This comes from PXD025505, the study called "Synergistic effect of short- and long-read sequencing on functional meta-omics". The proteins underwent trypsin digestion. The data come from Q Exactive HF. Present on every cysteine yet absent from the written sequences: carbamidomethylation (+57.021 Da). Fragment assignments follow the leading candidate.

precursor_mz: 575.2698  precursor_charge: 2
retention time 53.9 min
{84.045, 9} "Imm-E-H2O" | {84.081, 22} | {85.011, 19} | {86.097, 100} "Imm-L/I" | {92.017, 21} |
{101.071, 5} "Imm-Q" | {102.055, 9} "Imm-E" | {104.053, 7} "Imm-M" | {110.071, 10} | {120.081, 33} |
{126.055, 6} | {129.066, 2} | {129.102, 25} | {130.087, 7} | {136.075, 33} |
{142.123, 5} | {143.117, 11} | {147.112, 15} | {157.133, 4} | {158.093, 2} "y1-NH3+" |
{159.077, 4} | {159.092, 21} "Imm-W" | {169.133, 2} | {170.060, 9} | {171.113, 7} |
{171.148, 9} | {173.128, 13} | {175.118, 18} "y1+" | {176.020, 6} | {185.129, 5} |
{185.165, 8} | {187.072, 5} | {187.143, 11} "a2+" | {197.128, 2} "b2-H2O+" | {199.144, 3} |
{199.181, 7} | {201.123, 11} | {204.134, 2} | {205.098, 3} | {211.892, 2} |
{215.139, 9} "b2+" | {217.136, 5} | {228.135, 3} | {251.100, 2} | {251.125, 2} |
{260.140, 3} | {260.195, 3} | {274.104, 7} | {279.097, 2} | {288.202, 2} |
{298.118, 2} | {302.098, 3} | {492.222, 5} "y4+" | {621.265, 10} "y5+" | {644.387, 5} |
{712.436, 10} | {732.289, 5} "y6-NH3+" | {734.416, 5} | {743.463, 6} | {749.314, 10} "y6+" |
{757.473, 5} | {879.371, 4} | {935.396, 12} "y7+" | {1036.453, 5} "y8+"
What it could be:
  ITWQEAMDR (almost certain, 99%)
Intensity explained: 39%; Precursor neutral mass: 1148.525 Da; Order not fixed by the main ion series: A6-D8